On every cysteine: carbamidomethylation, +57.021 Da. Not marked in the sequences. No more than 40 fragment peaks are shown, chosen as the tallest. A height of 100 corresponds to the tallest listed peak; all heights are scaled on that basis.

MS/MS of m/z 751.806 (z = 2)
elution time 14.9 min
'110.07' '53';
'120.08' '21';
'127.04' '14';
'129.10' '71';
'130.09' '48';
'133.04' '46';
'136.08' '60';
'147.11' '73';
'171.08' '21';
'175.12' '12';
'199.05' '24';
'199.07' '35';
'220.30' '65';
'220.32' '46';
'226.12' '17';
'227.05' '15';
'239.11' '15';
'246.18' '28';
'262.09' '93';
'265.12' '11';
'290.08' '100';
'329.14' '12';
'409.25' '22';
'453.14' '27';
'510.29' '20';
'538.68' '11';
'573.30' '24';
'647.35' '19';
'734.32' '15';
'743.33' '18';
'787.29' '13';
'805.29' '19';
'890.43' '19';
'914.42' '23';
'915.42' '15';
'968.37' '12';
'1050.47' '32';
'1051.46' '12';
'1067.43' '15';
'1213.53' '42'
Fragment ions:
110.07,immonium H
129.10,y1-H2O
130.09,y1-NH3
133.04,a1
136.08,immonium Y
147.11,y1
239.11,int(HT)
246.18,y2
262.09,a2
265.12,int(TY)
290.08,b2
409.25,y3
453.14,b3
510.29,y4
538.68,b8-H2O 2+
647.35,y5
890.43,y7
1050.47,y8
1213.53,y9
Proposed sequence: CEYCNEHTYVK (0.99)
Elemental formula: C63H91N17O22S2
Share of listed intensity explained: 64%
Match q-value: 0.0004
Protein: Merozoite surface protein 9 (MSP9, Q8I5D2)
Residues: 49-59
Species: Plasmodium falciparum
Measured neutral mass: 1501.597 Da

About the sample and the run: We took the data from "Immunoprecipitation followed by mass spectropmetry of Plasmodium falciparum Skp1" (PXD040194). The origin of the sample is Plasmodium falciparum 3D7. Proteins were subjected to digestion with trypsin. Mass spectrometer Q Exactive HF, fragmentation HCD.